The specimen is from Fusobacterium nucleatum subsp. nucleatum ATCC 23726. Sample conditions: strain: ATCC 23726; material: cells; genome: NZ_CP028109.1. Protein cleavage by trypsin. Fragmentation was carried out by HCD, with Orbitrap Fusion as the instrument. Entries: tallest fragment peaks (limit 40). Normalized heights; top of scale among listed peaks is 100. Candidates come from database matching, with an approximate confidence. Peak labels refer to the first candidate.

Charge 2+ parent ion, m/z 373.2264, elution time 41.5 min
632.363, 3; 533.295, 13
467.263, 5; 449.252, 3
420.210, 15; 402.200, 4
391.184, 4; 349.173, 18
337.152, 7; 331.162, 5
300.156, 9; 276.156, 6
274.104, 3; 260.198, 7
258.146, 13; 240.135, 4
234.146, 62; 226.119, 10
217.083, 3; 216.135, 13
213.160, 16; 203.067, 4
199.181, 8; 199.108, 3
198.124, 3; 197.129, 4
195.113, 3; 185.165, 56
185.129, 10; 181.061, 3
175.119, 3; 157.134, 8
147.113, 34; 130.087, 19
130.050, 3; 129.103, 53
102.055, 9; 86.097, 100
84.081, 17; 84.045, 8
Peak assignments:
L/I immonium	86.097
y2	234.146
a2	185.165
y1-H2O	129.103
y1	147.113
y1-NH3	130.087
y3	349.173
K-NH3 immonium	84.081
b2	213.160
y4	420.210
y5-H2O++	258.146
y5	533.295
y2-H2O	216.135
int(LA)	185.129
int(LAD)	300.156
int(LA-CO)	157.134
y3-H2O	331.162
int(DS)	203.067
y4-H2O	402.200
y6	632.363
int(ADS)	274.104
Shortlist:
1. IVLADSK (99%)
Mods: none; Monoisotopic mass: 744.4382 Da; Intensity explained: 83%; Cleavages seen: 6 of 6; Source protein: DegT/DnrJ/EryC1/StrS aminotransferase family protein (HMPREF0397_1958, D5RFH3); Species: Fusobacterium nucleatum; Measured neutral mass: 744.438 Da; Order not shown by the fragments: none